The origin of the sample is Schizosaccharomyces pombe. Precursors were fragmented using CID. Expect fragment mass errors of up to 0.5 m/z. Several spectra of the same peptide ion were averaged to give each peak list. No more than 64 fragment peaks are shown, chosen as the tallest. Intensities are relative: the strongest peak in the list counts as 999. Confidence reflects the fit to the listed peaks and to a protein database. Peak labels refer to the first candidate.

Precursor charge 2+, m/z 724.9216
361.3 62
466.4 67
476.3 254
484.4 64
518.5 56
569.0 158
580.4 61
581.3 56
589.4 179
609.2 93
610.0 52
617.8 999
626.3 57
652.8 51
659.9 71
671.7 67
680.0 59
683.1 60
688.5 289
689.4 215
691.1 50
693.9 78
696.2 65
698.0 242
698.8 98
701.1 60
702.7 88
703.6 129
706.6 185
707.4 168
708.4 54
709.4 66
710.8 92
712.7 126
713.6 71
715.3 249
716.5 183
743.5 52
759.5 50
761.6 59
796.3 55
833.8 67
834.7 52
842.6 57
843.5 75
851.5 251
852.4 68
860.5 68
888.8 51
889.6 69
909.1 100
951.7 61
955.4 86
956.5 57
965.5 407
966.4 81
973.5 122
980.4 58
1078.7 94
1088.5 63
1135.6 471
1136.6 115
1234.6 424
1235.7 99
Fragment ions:
| m/z | ion |
|---|---|
| 361.3 | y3 |
| 476.3 | y4 |
| 589.4 | y5 |
| 688.5 | y6 |
| 851.5 | y7 |
| 965.5 | y8 |
| 1078.7 | y9 |
| 1135.6 | y10 |
| 1234.6 | y11 |
| 617.8 | y11^2+ |
| 484.4 | b5 |
| 860.5 | b8 |
| 973.5 | b9 |
| 1088.5 | b10 |
| 466.4 | b5-18 |
| 580.4 | b6-18 |
| 743.5 | b7-18 |
| 842.6 | b8-18 |
| 843.5 | b8-17 |
| 852.4 | y7 13C |
| 966.4 | y8 13C |
| 1136.6 | y10 13C |
| 1235.7 | y11 13C |
First choice: TIVGLNYVIDTLK
Estimated probability: 0.99
Modified residues: none
Explained intensity: 54%
Bonds covered: 9 of 12